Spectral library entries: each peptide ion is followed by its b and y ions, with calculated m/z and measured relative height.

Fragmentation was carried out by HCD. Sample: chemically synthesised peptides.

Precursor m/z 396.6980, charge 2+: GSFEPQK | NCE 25
145.0608	0.29 [b2]
147.1128	0.13 [y1]
275.1714	0.03 [y2]
292.1292	0.04 [b3]
324.6712	0.28 [y5(2+)]
368.1872	0.09 [y6(2+)]
372.2242	1.00 [y3]
421.1718	0.03 [b4]
501.2667	0.30 [y4]
646.2831	0.02 [b6]
648.3351	0.64 [y5]

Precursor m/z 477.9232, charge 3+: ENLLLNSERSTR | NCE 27
175.1190	0.01 [y1]
244.0928	0.06 [b2]
260.1535	0.01 [y4(2+)]
276.1666	0.01 [y2]
324.6748	0.01 [y5(2+)]
357.1768	0.02 [b3]
363.1987	0.01 [y3]
368.1908	0.04 [y6(2+)]
425.2123	0.29 [y7(2+)]
470.2609	0.01 [b4]
481.7543	1.00 [y8(2+)]
519.2997	0.01 [y4]
538.2964	0.61 [y9(2+)]
594.8384	0.28 [y10(2+)]
651.8599	0.05 [y11(2+)]

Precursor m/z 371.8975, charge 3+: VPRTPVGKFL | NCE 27
132.1019	0.18 [y1]
197.1284	0.02 [b2]
227.6423	0.03 [b4(2+)]
276.1686	0.05 [b5(2+)]
279.1703	0.51 [y2]
282.1812	0.01 [y5(2+)]
330.7076	0.02 [y6(2+)]
353.2296	0.02 [b3]
407.2653	0.05 [y3]
454.2773	0.16 [b4]
459.2820	0.05 [y8(2+)]
464.2867	0.25 [y4]
491.7953	0.02 [b9(2+)]
507.8084	1.00 [y9(2+)]
551.3300	0.38 [b5]
563.3552	0.04 [y5]
650.3984	0.01 [b6]
660.4079	0.02 [y6]
707.4199	0.02 [b7]
761.4556	0.02 [y7]
835.5148	0.01 [b8]
917.5567	0.01 [y8]

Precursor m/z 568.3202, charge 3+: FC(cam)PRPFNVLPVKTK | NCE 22
147.1128	0.01 [y1]
248.1605	0.01 [y2]
286.6920	0.06 [y5(2+)]
308.1064	0.35 [b2]
343.2340	0.03 [y6(2+)]
376.2554	0.01 [y3]
392.7682	0.01 [y7(2+)]
403.1943	0.01 [b6(2+)]
449.7896	0.01 [y8(2+)]
460.2158	0.05 [b7(2+)]
475.3239	0.01 [y4]
509.7500	0.27 [b8(2+)]
561.2602	0.01 [b4]
566.2921	0.13 [b9(2+)]
572.3766	0.45 [y5]
614.8184	0.01 [b10(2+)]
649.9008	0.01 [y11(2+)]
685.4607	0.05 [y6]
698.4272	1.00 [y12(2+)]
728.4001	0.01 [b12(2+)]
778.4425	0.02 [y13(2+)]
784.5291	0.01 [y7]
805.3814	0.01 [b6]
898.5720	0.01 [y8]
919.4243	0.02 [b7]
1018.4927	0.05 [b8]
1131.5768	0.01 [b9]
1142.6932	0.01 [y10]

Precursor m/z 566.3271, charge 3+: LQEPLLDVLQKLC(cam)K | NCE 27
147.1128	0.02 [y1]
242.1499	0.48 [b2]
274.6649	0.01 [y4(2+)]
307.1435	0.06 [y2]
338.6942	0.01 [y5(2+)]
371.1925	0.16 [b3]
395.2362	0.02 [y6(2+)]
420.2275	0.03 [y3]
444.7704	0.05 [y7(2+)]
468.2453	0.01 [b4]
502.2839	0.04 [y8(2+)]
548.3225	0.04 [y4]
558.8259	0.06 [y9(2+)]
581.3293	0.01 [b5]
615.3679	0.05 [y10(2+)]
663.8943	1.00 [y11(2+)]
676.3810	0.07 [y5]
728.4156	0.76 [y12(2+)]
775.9342	0.01 [b13(2+)]
789.4651	0.09 [y6]
792.4449	0.12 [y13(2+)]
809.4404	0.02 [b7]
888.5335	0.04 [y7]
908.5088	0.02 [b8]
1003.5605	0.09 [y8]
1116.6445	0.05 [y9]
1149.6514	0.01 [b10]
1229.7286	0.01 [y10]
1326.7814	0.01 [y11]

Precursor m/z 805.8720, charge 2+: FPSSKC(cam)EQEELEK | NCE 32
147.1128	0.30 [y1]
245.1284	0.22 [b2]
276.1554	0.27 [y2]
332.1605	0.10 [b3]
389.2395	0.20 [y3]
419.1925	0.06 [b4]
518.2820	0.15 [y4]
547.2875	0.09 [b5]
611.7559	0.17 [b10(2+)]
640.2953	0.14 [y10(2+)]
647.3246	0.10 [y5]
683.8114	0.22 [y11(2+)]
732.3378	1.00 [y12(2+)]
775.3832	0.09 [y6]
836.3607	0.08 [b7]
904.4258	0.09 [y7]
964.4193	0.08 [b8]
1064.4564	0.43 [y8]
1093.4619	0.07 [b9]
1192.5514	0.13 [y9]
1222.5045	0.10 [b10]
1279.5835	0.22 [y10]
1335.5885	0.12 [b11]
1366.6155	0.46 [y11]
1464.6311	0.07 [b12]

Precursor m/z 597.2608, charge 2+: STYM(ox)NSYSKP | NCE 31
116.0706	1.00 [y1]
189.0870	0.29 [b2]
244.1656	0.22 [y2]
331.1976	0.11 [y3]
352.1503	0.07 [b3]
494.2609	0.08 [y4]
499.1857	0.06 [b4]
503.2209	0.18 [y8(2+)]
581.2930	0.07 [y5]
695.3359	0.22 [y6]
700.2607	0.05 [b6]
842.3713	0.22 [y7]
1005.4346	0.22 [y8]

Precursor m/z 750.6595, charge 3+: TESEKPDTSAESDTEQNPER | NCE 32
175.1190	0.23 [y1]
231.0975	0.83 [b2]
304.1616	0.05 [y2]
318.1296	0.12 [b3]
401.2143	1.00 [y3]
447.1722	0.15 [b4]
488.2169	0.05 [b9(2+)]
515.2573	0.67 [y4]
575.2672	0.09 [b5]
588.2568	0.08 [b11(2+)]
643.3158	0.73 [y5]
739.8101	0.05 [b14(2+)]
772.3584	0.65 [y6]
787.3469	0.09 [b7]
873.4061	0.67 [y7]
888.3945	0.12 [b8]
902.4032	0.05 [y16(2+)]
975.4266	0.26 [b9]
988.4330	0.43 [y8]
1010.4405	0.24 [y18(2+)]
1046.4636	0.28 [b10]
1075.4651	0.78 [y9]
1175.5062	0.18 [b11]
1204.5077	0.23 [y10]
1275.5448	0.12 [y11]
1377.5652	0.13 [b13]
1675.7042	0.06 [y15]

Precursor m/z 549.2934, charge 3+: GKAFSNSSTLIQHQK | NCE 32
147.1128	0.23 [y1]
186.1237	0.74 [b2]
257.1608	0.31 [b3]
275.1714	0.20 [y2]
327.1901	0.11 [y5(2+)]
346.6718	0.04 [b7(2+)]
383.7321	0.19 [y6(2+)]
404.2292	0.12 [b4]
412.2303	0.61 [y3]
434.2560	0.09 [y7(2+)]
477.7720	0.05 [y8(2+)]
491.2613	0.06 [b5]
521.2880	0.07 [y9(2+)]
540.2889	0.68 [y4]
578.3094	0.13 [y10(2+)]
605.3042	0.09 [b6]
621.8255	0.42 [y11(2+)]
653.3729	1.00 [y5]
686.3544	0.09 [b13(2+)]
692.3362	0.14 [b7]
695.3597	0.38 [y12(2+)]
730.8782	0.60 [y13(2+)]
750.3837	0.04 [b14(2+)]
766.4570	0.51 [y6]
779.3682	0.08 [b8]
867.5047	0.42 [y7]
880.4159	0.26 [b9]
954.5367	0.27 [y8]
993.5000	0.17 [b10]
1041.5687	0.17 [y9]
1106.5841	0.04 [b11]
1155.6117	0.07 [y10]
1242.6437	0.11 [y11]

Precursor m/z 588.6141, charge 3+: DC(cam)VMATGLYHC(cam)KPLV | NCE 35
118.0863	0.23 [y1]
231.1703	0.14 [y2]
276.0649	1.00 [b2]
328.2231	0.36 [y3]
375.1333	0.17 [b3]
377.2074	0.07 [y6(2+)]
456.3181	0.10 [y4]
458.7391	0.06 [y7(2+)]
543.7919	0.10 [y9(2+)]
594.3157	0.19 [y10(2+)]
616.3487	0.14 [y5]
629.8343	0.21 [y11(2+)]
695.3545	0.27 [y12(2+)]
744.8887	0.06 [y13(2+)]
753.4076	0.21 [y6]
916.4709	0.14 [y7]
1086.5764	0.08 [y9]
1187.6241	0.05 [y10]
1258.6613	0.03 [y11]

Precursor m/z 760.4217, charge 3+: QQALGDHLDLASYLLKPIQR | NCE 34
175.1190	0.16 [y1]
257.1244	0.09 [b2]
303.1775	0.01 [y2]
321.2083	0.04 [y5(2+)]
328.1616	0.07 [b3]
377.7503	0.02 [y6(2+)]
416.2616	0.02 [y3]
434.2924	0.05 [y7(2+)]
513.3143	1.00 [y4]
515.8240	0.02 [y8(2+)]
559.3400	0.03 [y9(2+)]
581.7962	0.02 [b11(2+)]
641.4093	0.44 [y5]
708.9141	0.05 [y12(2+)]
833.9856	0.09 [y14(2+)]
867.5775	0.24 [y7]
920.0098	0.17 [y16(2+)]
976.5518	0.10 [y17(2+)]
978.4639	0.02 [b9]
1012.0704	0.17 [y18(2+)]
1030.6407	0.13 [y8]
1117.6729	0.20 [y9]
1188.7100	0.16 [y10]
1301.7939	0.08 [y11]
1416.8209	0.14 [y12]
1529.9050	0.02 [y13]

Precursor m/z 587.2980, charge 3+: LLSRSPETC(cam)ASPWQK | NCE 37
147.1128	0.43 [y1]
227.1754	0.27 [b2]
275.1714	0.44 [y2]
279.6554	0.14 [y4(2+)]
323.1714	0.03 [y5(2+)]
392.2216	0.05 [b7(2+)]
461.2507	0.27 [y3]
470.3085	0.04 [b4]
557.3406	0.11 [b5]
558.3035	1.00 [y4]
645.3355	0.44 [y5]
716.3726	0.35 [y6]
767.3594	0.45 [y13(2+)]
783.4359	0.51 [b7]
823.9014	0.15 [y14(2+)]
876.4033	0.21 [y7]
884.4836	0.23 [b8]
977.4509	0.19 [y8]
1202.5834	0.05 [b11]